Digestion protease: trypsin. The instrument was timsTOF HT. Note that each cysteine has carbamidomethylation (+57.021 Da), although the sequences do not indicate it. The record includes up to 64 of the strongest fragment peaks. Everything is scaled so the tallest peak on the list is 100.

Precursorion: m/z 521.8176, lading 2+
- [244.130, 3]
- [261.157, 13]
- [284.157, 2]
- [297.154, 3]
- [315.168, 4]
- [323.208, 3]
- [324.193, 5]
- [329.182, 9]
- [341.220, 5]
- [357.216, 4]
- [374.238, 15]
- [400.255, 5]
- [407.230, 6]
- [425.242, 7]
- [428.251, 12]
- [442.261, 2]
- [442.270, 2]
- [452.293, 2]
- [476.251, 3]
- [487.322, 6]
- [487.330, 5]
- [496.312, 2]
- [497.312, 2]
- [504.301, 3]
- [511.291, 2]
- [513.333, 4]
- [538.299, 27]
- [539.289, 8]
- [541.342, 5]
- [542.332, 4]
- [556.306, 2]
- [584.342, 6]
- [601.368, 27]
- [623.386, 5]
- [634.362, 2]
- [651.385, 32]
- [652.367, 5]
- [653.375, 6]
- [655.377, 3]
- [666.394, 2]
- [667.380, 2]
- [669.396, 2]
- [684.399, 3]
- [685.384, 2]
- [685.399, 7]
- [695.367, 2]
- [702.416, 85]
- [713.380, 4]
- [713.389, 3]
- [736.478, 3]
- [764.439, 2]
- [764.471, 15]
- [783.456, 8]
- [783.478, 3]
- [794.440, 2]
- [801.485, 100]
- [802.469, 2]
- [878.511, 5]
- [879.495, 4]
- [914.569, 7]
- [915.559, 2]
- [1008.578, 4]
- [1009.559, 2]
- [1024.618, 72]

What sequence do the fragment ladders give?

Precursor record: m/z 521.8176 | charge 2+ | neutral mass 1041.621 Da.

The y ladder begins at 19.018 (water plus a proton) and is read from the C-terminus:
y2 261.157: +242.139 = maybe E + L/I, or K + N; order not shown
y3 374.238: +113.081 = L/I
y4 487.322: +113.084 = L/I
y5 601.368: +114.046 = N
y6 702.416: +101.048 = T
y7 801.485: +99.069 = V
y8 914.569: +113.084 = L/I
Whole peptide (MH+) minus the last y ion: 128.06 = Q

b series, reading in from the N-terminus, initial value a proton (1.007):
b? 341.220: +340.213 = a stretch of undetermined residues
b? 442.270: +101.050 = T
b? 556.306: +114.036 = N
b? 669.396: +113.090 = L/I
The last b ion falls 355.22 short of MH+ minus water, which corresponds to a stretch of undetermined residues

Reading, N- to C-terminus: QLVTNLL{242.139} (unresolved stretches are given as masses). Any L could be I.

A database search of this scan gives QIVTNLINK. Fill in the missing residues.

242.139 = NK (calculated 242.138)
The peptide's calculated mass is 1041.618 Da.

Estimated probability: 0.99
Marked peaks:
244.130,y2-NH3
261.157,y2
297.154,int(VTN-H2O)
315.168,int(VTN)
323.208,b3-H2O
324.193,b3-NH3
329.182,int(TNL)
341.220,b3
357.216,y3-NH3
374.238,y3
425.242,b4-NH3
428.251,int(IVTN)
442.270,b4
487.322,y4
538.299,b5-H2O
539.289,b5-NH3
556.306,b5
584.342,y5-NH3
601.368,y5
651.385,b6-H2O
652.367,b6-NH3
669.396,b6
684.399,y6-H2O
685.384,y6-NH3
702.416,y6
764.471,b7-H2O
783.478,y7-H2O
801.485,y7
878.511,b8-H2O
879.495,b8-NH3
914.569,y8